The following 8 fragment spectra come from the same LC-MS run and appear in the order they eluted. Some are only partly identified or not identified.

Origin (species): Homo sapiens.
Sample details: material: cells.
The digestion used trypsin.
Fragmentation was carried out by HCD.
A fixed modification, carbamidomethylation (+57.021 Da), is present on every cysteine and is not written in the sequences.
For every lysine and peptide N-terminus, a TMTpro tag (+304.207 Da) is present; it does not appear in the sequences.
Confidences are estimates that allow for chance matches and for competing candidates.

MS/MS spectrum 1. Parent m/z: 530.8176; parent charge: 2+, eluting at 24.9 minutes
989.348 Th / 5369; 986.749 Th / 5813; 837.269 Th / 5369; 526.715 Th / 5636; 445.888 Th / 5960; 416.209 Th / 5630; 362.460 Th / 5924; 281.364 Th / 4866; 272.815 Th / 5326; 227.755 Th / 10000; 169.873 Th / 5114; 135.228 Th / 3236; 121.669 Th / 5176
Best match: no confident match
Observed mass: 1059.621 Da

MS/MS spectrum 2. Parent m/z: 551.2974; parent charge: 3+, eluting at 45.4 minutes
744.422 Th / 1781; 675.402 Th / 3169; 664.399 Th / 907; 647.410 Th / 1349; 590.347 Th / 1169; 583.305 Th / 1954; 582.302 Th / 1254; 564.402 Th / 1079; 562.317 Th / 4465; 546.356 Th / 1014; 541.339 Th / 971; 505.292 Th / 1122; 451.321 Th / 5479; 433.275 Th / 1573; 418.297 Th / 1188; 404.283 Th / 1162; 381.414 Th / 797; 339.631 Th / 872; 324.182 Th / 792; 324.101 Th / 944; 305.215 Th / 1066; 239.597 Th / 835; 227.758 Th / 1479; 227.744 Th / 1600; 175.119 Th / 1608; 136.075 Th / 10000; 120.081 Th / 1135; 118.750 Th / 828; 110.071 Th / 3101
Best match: unidentified
Observed mass: 1650.870 Da

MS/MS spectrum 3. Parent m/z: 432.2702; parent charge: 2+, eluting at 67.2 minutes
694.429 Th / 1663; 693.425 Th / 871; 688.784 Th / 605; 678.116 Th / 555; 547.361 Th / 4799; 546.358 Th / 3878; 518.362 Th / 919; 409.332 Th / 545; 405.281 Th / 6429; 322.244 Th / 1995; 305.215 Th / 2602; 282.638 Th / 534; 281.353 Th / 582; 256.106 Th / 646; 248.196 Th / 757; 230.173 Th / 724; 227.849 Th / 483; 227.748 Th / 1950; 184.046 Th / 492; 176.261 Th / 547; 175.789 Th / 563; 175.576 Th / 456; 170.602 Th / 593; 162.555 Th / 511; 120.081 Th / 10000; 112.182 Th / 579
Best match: unassigned
Observed mass: 862.526 Da

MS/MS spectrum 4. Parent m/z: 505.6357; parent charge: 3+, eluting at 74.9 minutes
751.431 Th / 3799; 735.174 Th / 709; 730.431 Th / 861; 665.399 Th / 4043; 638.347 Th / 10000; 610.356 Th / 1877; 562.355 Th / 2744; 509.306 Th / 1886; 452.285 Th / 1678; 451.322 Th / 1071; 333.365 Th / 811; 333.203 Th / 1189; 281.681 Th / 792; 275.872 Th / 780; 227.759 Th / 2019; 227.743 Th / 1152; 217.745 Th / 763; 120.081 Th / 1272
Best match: unidentified
Observed mass: 1513.885 Da

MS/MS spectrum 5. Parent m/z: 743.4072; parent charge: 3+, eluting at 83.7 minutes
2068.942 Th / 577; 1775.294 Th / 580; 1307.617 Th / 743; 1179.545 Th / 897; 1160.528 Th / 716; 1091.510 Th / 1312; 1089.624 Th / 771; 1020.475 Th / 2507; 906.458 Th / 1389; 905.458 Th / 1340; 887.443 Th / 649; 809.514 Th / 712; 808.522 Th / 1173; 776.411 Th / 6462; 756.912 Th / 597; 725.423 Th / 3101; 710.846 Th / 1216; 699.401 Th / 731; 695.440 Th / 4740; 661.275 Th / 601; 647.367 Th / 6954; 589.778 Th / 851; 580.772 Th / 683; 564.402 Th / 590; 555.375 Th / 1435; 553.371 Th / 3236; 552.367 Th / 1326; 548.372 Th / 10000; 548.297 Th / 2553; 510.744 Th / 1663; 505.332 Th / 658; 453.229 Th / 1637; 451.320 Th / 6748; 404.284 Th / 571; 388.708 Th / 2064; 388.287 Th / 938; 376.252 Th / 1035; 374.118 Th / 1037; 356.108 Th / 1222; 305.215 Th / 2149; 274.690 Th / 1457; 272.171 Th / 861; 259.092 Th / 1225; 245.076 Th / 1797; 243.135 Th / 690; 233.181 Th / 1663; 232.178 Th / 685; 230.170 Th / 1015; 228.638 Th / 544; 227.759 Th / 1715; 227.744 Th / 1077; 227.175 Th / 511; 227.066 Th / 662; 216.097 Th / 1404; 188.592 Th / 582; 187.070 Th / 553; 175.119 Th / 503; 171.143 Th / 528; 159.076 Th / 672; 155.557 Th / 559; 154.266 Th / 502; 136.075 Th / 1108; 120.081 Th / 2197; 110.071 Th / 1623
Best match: unidentified
Observed mass: 2227.200 Da

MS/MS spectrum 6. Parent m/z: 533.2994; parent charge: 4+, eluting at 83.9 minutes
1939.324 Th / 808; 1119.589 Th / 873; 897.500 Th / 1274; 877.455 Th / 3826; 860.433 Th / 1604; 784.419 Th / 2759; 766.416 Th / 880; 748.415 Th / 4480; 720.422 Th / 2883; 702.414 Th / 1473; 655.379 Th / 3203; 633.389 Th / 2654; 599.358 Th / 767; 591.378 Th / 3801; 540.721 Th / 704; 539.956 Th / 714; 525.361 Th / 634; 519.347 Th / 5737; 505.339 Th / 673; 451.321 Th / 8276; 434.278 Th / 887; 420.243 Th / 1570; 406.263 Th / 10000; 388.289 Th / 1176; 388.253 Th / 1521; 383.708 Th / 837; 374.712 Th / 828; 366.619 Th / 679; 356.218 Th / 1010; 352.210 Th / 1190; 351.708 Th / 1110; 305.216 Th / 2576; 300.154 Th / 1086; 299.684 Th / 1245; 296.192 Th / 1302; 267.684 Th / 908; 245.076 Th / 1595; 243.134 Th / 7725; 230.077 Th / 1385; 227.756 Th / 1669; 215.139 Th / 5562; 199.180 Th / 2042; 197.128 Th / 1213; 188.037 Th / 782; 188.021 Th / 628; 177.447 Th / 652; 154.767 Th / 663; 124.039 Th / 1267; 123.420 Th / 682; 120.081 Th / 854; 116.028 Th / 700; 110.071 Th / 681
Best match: no confident match
Observed mass: 2129.168 Da

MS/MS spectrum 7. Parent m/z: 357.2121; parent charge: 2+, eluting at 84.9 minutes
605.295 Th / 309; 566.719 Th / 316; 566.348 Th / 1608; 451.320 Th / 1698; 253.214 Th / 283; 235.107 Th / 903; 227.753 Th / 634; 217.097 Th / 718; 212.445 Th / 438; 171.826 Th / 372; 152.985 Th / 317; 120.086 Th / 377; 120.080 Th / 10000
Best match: not identified
Observed mass: 712.410 Da

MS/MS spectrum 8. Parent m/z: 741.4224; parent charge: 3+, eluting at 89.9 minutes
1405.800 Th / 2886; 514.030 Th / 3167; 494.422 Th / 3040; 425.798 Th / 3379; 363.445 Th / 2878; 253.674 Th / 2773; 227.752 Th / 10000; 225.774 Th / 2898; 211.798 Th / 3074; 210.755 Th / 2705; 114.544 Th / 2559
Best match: no confident match
Observed mass: 2221.245 Da